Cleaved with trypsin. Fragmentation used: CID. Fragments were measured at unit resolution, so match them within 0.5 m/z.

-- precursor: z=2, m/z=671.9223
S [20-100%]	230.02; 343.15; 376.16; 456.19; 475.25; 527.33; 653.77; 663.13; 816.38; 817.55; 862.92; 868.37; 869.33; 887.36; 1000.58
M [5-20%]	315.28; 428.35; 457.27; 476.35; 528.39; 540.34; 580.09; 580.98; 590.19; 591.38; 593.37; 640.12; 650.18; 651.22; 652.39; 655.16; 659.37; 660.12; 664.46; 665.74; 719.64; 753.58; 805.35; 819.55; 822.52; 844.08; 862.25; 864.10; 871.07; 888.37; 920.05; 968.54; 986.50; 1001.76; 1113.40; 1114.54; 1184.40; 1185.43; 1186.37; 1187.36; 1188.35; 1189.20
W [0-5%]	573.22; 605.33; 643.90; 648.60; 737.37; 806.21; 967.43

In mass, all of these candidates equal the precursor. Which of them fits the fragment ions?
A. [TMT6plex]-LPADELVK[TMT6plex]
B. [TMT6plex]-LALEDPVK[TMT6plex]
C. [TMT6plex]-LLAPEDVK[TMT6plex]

C

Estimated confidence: secure
Peak identities:
y1	376.16
y2	475.25
y3	590.19
y5	816.38
y6	887.36
y7	1000.58
b1	343.15
b2	456.19
b3	527.33
b6	868.37
b7	967.43
y3-NH3	573.22
a1	315.28
a2	428.35
precursor-H2O^2	663.13
y2 iso1	476.35
b3 iso1	528.39
y5 iso1	817.55
b6 iso1	869.33
y6 iso1	888.37
y7 iso1	1001.76